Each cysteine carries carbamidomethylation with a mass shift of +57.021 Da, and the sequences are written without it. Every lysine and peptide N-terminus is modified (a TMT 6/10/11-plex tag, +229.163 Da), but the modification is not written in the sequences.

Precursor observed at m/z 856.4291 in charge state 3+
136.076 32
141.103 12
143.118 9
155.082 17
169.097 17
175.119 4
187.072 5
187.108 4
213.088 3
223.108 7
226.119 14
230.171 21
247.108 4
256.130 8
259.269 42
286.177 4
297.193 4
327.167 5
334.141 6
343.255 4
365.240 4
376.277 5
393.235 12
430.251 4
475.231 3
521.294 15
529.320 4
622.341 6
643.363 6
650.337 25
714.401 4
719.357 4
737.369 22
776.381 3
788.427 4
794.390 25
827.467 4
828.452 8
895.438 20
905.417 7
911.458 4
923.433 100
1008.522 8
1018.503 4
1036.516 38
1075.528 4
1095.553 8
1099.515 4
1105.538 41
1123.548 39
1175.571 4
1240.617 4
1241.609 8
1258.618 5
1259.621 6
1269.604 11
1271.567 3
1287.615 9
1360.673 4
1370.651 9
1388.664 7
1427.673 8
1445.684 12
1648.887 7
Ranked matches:
- EAVNANPDAPALTYSGQTLSYR (probable, 90%)
Molecular formula: C109[13C]4H176N29[15N]O38
Monoisotopic mass: 2566.2866 Da
Precursor error: -8.2 ppm
Explained intensity: 11%
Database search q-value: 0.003
Species: Bacillus subtilis
Measured neutral mass: 2566.265 Da
Fragment ions: 136.076 immonium Y | 230.171 whole tag | 643.363 b4 | 529.320 b3 | 714.401 b5 | 1175.571 y10 | 175.119 y1 | 430.251 b2 | 911.458 y8

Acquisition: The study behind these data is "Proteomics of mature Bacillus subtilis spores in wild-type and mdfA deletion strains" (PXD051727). This one is from Bacillus subtilis PY79. Proteins were subjected to digestion with trypsin. Mass spectrometer: Orbitrap Fusion.